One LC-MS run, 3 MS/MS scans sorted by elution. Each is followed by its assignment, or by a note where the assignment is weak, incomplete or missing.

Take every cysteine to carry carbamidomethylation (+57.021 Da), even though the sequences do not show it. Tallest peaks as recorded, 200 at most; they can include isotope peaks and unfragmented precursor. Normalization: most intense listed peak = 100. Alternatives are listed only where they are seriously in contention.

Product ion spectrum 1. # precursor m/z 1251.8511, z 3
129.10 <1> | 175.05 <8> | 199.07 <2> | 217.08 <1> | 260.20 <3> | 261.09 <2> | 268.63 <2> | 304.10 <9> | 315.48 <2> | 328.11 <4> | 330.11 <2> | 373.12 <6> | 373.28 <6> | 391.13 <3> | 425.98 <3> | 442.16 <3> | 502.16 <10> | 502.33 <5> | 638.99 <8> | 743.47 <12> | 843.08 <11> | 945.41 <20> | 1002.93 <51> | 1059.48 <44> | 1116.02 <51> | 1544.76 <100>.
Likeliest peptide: (carb)-MESEGGADDSAEEGDLLDDDDNEDRGDDQLELIK
Est. probability: 0.40
Fragment matches:
| m/z | ion |
|---|---|
| 1544.76 | y13 |
| 1002.93 | y17 2+ |
| 1116.02 | y19 2+ |
| 1059.48 | y18 2+ |
| 945.41 | y16 2+ |
| 743.47 | y6 |
| 502.16 | b4-H2O |
| 304.10 | b2 |
| 175.05 | b1 |
| 373.12 | b3-H2O |
| 373.28 | y3 |
| 502.33 | y4 |
| 391.13 | b3 |
| 260.20 | y2 |
| 199.07 | ES-H2O internal |
| 129.10 | y1-H2O |
| 217.08 | ES internal |

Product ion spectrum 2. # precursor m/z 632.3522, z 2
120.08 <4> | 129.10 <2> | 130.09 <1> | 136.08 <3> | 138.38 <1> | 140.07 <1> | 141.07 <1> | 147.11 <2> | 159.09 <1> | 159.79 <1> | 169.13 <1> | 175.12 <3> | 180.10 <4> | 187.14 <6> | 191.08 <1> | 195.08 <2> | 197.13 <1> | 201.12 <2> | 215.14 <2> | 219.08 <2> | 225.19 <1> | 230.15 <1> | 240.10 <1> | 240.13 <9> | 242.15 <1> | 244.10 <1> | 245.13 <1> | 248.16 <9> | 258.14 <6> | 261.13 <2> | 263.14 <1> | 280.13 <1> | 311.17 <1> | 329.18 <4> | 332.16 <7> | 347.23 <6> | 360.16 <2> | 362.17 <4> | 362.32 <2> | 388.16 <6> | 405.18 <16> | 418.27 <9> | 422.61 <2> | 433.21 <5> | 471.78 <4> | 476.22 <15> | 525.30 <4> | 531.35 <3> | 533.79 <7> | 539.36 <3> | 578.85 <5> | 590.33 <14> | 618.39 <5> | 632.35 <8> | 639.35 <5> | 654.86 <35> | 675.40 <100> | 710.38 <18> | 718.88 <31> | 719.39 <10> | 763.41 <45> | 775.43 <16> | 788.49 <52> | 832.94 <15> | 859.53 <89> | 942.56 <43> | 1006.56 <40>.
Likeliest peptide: (carb)-TLM(ox)ALGSLAVTK
Est. probability: 0.80
Fragment matches:
| m/z | ion |
|---|---|
| 675.40 | y7 |
| 859.53 | y9 |
| 788.49 | y8 |
| 942.56 | y10-CH4SO |
| 1006.56 | y10 |
| 405.18 | b3 |
| 476.22 | b4 |
| 248.16 | y2 |
| 240.13 | b2-H2O |
| 418.27 | y4 |
| 332.16 | LM(ox)A internal |
| 347.23 | y3 |
| 258.14 | b2 |
| 618.39 | y6 |
| 329.18 | ALGS internal |
| 525.30 | b5-CH4SO |
| 531.35 | y5 |
| 129.10 | y1-H2O |
| 261.13 | LM(ox) internal |
| 147.11 | y1 |
| 219.08 | M(ox)A internal |
| 201.12 | SL internal |
| 191.08 | M(ox)A-CO internal |
| 230.15 | a2 |
| 242.15 | ALG internal |
| 130.09 | y1-NH3 |

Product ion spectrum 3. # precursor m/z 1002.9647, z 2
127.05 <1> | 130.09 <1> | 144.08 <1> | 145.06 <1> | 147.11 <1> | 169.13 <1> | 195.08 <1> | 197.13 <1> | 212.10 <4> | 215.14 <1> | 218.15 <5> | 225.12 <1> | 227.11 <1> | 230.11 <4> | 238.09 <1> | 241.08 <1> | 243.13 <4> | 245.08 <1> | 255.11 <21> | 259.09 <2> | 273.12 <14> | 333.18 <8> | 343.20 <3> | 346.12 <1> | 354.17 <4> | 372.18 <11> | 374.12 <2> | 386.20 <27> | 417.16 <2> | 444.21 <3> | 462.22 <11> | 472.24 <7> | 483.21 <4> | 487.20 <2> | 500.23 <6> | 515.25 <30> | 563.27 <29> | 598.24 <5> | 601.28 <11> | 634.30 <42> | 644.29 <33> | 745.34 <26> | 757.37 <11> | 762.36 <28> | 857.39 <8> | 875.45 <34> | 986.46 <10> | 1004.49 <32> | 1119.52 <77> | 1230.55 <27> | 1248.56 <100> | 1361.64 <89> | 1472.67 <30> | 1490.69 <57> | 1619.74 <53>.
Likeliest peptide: (carb)-TQLEELEDELQATEDAK
Est. probability: 0.90
Intensity explained: 90%
Fragment matches:
| m/z | ion |
|---|---|
| 1248.56 | y11 |
| 1361.64 | y12 |
| 1119.52 | y10 |
| 1490.69 | y13 |
| 1619.74 | y14 |
| 634.30 | y6 |
| 875.45 | y8 |
| 644.29 | b5 |
| 515.25 | b4 |
| 1472.67 | y13-H2O |
| 563.27 | y5 |
| 762.36 | y7 |
| 1230.55 | y11-H2O |
| 386.20 | b3 |
| 745.34 | y7-NH3 |
| 255.11 | b2-H2O |
| 273.12 | b2 |
| 372.18 | LEE internal |
| 462.22 | y4 |
| 757.37 | b6 |
| 333.18 | y3 |
| 500.23 | QLEE internal |
| 218.15 | y2 |
| 243.13 | LE internal |
| 354.17 | LEE-H2O internal |
| 444.21 | y4-H2O |
| 259.09 | EE internal |
| 417.16 | ATED internal |
| 487.20 | ELED internal |
| 374.12 | EDE internal |
| 245.08 | ED internal |
| 346.12 | TED internal |
| 225.12 | LE-H2O internal |
| 147.11 | y1 |
| 215.14 | LE-CO internal |
| 241.08 | EE-H2O internal |
| 130.09 | y1-NH3 |
| 145.06 | b1 |

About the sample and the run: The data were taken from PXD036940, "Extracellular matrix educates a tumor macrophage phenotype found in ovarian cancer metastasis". The origin of the sample is Homo sapiens. Sample conditions: clinical group: ovarian cancer metastasis; extract: ECM enrichment, urea solubilization, trypsin digest. The sample was digested using trypsin. The instrument was Q Exactive.